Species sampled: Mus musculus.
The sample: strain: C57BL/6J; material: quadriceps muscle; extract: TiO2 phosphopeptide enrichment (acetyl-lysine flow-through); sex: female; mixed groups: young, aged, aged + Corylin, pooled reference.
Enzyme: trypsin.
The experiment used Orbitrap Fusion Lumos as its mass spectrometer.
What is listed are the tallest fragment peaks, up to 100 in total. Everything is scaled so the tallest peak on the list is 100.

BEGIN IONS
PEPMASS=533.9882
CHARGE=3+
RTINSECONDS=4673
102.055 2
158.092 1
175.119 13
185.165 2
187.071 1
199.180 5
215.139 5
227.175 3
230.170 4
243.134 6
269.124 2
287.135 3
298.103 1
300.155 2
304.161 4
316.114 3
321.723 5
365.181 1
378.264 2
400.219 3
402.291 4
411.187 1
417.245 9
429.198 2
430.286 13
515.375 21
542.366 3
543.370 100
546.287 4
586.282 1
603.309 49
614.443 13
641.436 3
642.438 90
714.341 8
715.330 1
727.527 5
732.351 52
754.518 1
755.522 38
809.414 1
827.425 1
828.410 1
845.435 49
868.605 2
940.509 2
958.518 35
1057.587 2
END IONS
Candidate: (tmt)-K(lac)LVILEGELER
Conf.: medium
Fragment assignments: 102.055 = imm E, 158.092 = y1-NH3, 175.119 = y1, 187.071 = internal-EG, 199.180 = internal-IL-CO, 215.139 = internal-LE-CO, 227.175 = internal-IL, 230.170 = intact tag, 243.134 = internal-LE, 287.135 = y2-NH3, 298.103 = internal-EGE-H2O, 300.155 = internal-LEG, 304.161 = y2, 316.114 = internal-EGE, 321.723 = b3(2+), 378.264 = b4(2+), 400.219 = y3-NH3, 402.291 = a1, 417.245 = y3, 429.198 = internal-LEGE, 430.286 = b1, 515.375 = a2, 543.370 = b2, 546.287 = y4, 586.282 = y5-NH3, 603.309 = y5, 614.443 = a3, 642.438 = b3, 714.341 = y6-H2O, 715.330 = y6-NH3, 727.527 = a4, 732.351 = y6, 755.522 = b4, 827.425 = y7-H2O, 828.410 = y7-NH3, 845.435 = y7, 868.605 = b5, 940.509 = y8-H2O, 958.518 = y8, 1057.587 = y9